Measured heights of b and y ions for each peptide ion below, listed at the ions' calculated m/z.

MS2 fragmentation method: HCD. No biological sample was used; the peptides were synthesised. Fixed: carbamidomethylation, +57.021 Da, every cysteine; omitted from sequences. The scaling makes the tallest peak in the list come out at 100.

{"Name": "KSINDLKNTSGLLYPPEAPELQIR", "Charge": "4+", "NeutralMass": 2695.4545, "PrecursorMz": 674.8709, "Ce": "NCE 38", "peakList": [[175.119, 18, "y1+"], [216.134, 4, "b2+"], [288.203, 4, "y2+"], [329.218, 6, "b3+"], [378.224, 42, "y6++"], [413.743, 4, "y7++"], [416.262, 9, "y3+"], [526.790, 12, "y9++"], [529.346, 39, "y4+"], [558.288, 13, "b5+"], [575.317, 39, "y10++"], [636.351, 17, "b12++"], [658.388, 27, "y5+"], [671.372, 17, "b6+"], [692.893, 20, "b13++"], [755.441, 100, "y6+"], [774.425, 11, "b14++"], [799.467, 7, "b7+"], [826.478, 35, "y7+"], [913.510, 4, "b8+"], [955.521, 22, "y8+"], [1014.558, 4, "b9+"], [1052.573, 50, "y9+"], [1149.626, 11, "y10+"], [1158.611, 4, "b11+"]]}

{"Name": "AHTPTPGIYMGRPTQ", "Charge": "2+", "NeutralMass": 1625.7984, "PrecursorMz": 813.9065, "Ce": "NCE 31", "peakList": [[209.103, 67, "b2+"], [310.151, 55, "b3+"], [345.177, 5, "y3+"], [508.251, 3, "b5+"], [560.284, 13, "y10++"], [610.808, 5, "y11++"], [689.340, 4, "y6+"], [709.858, 4, "y13++"], [852.403, 12, "y7+"], [965.487, 3, "y8+"], [1022.509, 4, "y9+"], [1119.562, 32, "y10+"], [1220.609, 3, "y11+"], [1317.662, 100, "y12+"], [1418.710, 24, "y13+"]]}

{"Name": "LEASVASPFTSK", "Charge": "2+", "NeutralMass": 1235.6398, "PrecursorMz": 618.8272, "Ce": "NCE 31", "peakList": [[147.113, 42, "y1+"], [234.145, 5, "y2+"], [243.134, 100, "b2+"], [314.171, 21, "b3+"], [335.193, 7, "y3+"], [401.203, 14, "b4+"], [482.261, 14, "y4+"], [579.314, 46, "y5+"], [666.346, 39, "y6+"], [737.383, 82, "y7+"], [836.451, 30, "y8+"], [923.483, 42, "y9+"], [994.520, 89, "y10+"]]}

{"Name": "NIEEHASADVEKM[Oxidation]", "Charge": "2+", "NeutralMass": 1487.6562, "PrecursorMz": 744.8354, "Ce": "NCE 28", "peakList": [[166.053, 35, "y1+"], [228.134, 42, "b2+"], [294.148, 65, "y2+"], [357.177, 21, "b3+"], [423.191, 26, "y3+"], [484.209, 5, "b9++"], [486.219, 17, "b4+"], [502.229, 18, "y9++"], [522.259, 23, "y4+"], [533.744, 3, "b10++"], [566.751, 13, "y10++"], [598.265, 5, "b11++"], [623.278, 34, "b5+"], [631.272, 55, "y11++"], [637.286, 10, "y5+"], [662.312, 8, "b12++"], [687.814, 15, "y12++"], [694.315, 40, "b6+"], [708.323, 9, "y6+"], [781.348, 15, "b7+"], [795.355, 35, "y7+"], [852.385, 10, "b8+"], [866.392, 40, "y8+"], [967.412, 53, "b9+"], [1003.451, 40, "y9+"], [1066.480, 50, "b10+"], [1132.494, 19, "y10+"], [1195.523, 100, "b11+"], [1261.536, 30, "y11+"], [1323.618, 18, "b12+"]]}

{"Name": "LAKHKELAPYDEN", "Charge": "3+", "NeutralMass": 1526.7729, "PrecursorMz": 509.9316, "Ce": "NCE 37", "peakList": [[133.061, 100, "y1+"], [185.128, 8, "b2+"], [262.103, 2, "y2+"], [289.692, 1, "b5++"], [313.223, 2, "b3+"], [354.214, 5, "b6++"], [410.756, 3, "b7++"], [446.274, 34, "b8++"], [450.282, 4, "b4+"], [494.801, 24, "b9++"], [576.332, 8, "b10++"], [578.377, 2, "b5+"], [633.846, 10, "b11++"], [637.246, 1, "y5+"], [698.367, 1, "b12++"], [707.420, 10, "b6+"], [820.504, 4, "b7+"], [891.541, 16, "b8+"], [1151.657, 1, "b10+"], [1266.684, 1, "b11+"]]}

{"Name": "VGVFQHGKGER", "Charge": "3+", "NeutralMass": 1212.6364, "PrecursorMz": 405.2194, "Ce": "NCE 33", "peakList": [[157.097, 29, "b2+"], [175.119, 53, "y1+"], [342.183, 42, "y6++"], [361.183, 19, "y3+"], [406.212, 18, "y7++"], [479.746, 100, "y8++"], [529.281, 18, "y9++"], [546.299, 79, "y5+"], [557.791, 85, "y10++"], [683.358, 93, "y6+"], [811.417, 30, "y7+"], [958.485, 20, "y8+"]]}

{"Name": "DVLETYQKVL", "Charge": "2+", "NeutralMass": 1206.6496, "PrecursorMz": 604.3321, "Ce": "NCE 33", "peakList": [[132.102, 25, "y1+"], [215.103, 100, "b2+"], [231.170, 12, "y2+"], [325.697, 1, "y5++"], [328.187, 29, "b3+"], [359.265, 26, "y3+"], [376.221, 1, "y6++"], [457.229, 12, "b4+"], [487.324, 9, "y4+"], [497.284, 1, "y8++"], [558.277, 9, "b5+"], [650.387, 5, "y5+"], [751.435, 17, "y6+"], [849.399, 4, "b7+"], [880.477, 12, "y7+"], [977.494, 2, "b8+"], [993.562, 9, "y8+"], [1076.562, 6, "b9+"]]}

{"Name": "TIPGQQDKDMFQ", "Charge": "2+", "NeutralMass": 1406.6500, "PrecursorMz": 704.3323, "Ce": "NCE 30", "peakList": [[147.076, 32, "y1+"], [215.139, 8, "b2+"], [294.145, 14, "y2+"], [425.185, 2, "y3+"], [520.229, 1, "y8++"], [597.266, 100, "y10++"], [653.808, 1, "y11++"], [668.307, 4, "y5+"], [783.334, 4, "y6+"], [911.393, 3, "y7+"], [983.479, 1, "b9+"], [1039.451, 1, "y8+"], [1096.473, 7, "y9+"], [1114.520, 2, "b10+"], [1193.526, 19, "y10+"], [1261.588, 1, "b11+"]]}

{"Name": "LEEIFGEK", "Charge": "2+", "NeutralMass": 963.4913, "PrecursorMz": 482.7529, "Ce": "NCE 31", "peakList": [[147.113, 13, "y1+"], [240.626, 1, "y4++"], [243.134, 58, "b2+"], [276.155, 4, "y2+"], [333.177, 23, "y3+"], [372.177, 16, "b3+"], [480.245, 40, "y4+"], [485.261, 3, "b4+"], [593.329, 26, "y5+"], [632.329, 1, "b5+"], [722.372, 100, "y6+"], [851.415, 58, "y7+"]]}

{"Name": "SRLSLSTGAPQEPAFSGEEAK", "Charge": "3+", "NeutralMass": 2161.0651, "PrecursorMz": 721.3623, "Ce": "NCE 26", "peakList": [[147.113, 1, "y1+"], [218.150, 3, "y2+"], [401.725, 3, "b8++"], [437.243, 3, "b9++"], [468.227, 32, "y9++"], [485.769, 3, "b10++"], [533.257, 6, "y5+"], [549.799, 3, "b11++"], [557.341, 2, "b5+"], [614.320, 17, "b12++"], [620.289, 8, "y6+"], [644.373, 4, "b6+"], [645.304, 75, "y12++"], [662.846, 1, "b13++"], [680.823, 3, "y13++"], [745.420, 3, "b7+"], [759.857, 2, "y15++"], [767.357, 9, "y7+"], [802.442, 13, "b8+"], [838.394, 6, "y8+"], [873.479, 100, "b9+"], [935.447, 75, "y9+"], [959.973, 9, "y19++"], [1064.490, 15, "y10+"], [1098.590, 7, "b11+"], [1192.548, 1, "y11+"], [1227.633, 19, "b12+"], [1289.601, 10, "y12+"]]}

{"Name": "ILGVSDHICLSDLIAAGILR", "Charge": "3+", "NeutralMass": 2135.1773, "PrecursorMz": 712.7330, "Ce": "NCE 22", "peakList": [[175.119, 3, "y1+"], [227.175, 15, "b2+"], [284.197, 2, "b3+"], [288.203, 2, "y2+"], [357.237, 5, "y7++"], [383.265, 1, "b4+"], [401.287, 3, "y3+"], [413.779, 2, "y8++"], [458.309, 34, "y4+"], [498.253, 3, "b9++"], [529.346, 32, "y5+"], [554.795, 4, "b10++"], [598.311, 3, "b11++"], [600.383, 62, "y6+"], [651.366, 1, "y12++"], [655.824, 55, "b12++"], [712.366, 100, "b13++"], [713.467, 23, "y7+"], [768.908, 29, "b14++"], [804.427, 26, "b15++"], [826.551, 4, "y8+"], [833.951, 1, "y15++"], [839.945, 12, "b16++"], [868.456, 4, "b17++"], [877.467, 11, "y16++"], [924.998, 1, "b18++"], [927.001, 2, "y17++"], [941.578, 4, "y9+"], [955.512, 65, "y18++"], [995.498, 3, "b9+"], [1012.054, 9, "y19++"], [1028.610, 5, "y10+"], [1108.582, 3, "b10+"], [1195.614, 1, "b11+"], [1301.725, 1, "y12+"], [1310.641, 9, "b12+"], [1423.725, 9, "b13+"]]}

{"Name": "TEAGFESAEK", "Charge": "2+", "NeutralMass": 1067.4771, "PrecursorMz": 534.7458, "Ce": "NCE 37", "peakList": [[147.113, 38, "y1+"], [231.098, 100, "b2+"], [276.155, 25, "y2+"], [302.135, 7, "b3+"], [347.193, 20, "y3+"], [434.225, 41, "y4+"], [563.267, 28, "y5+"], [710.336, 17, "y6+"], [767.357, 48, "y7+"], [838.394, 91, "y8+"], [967.437, 6, "y9+"]]}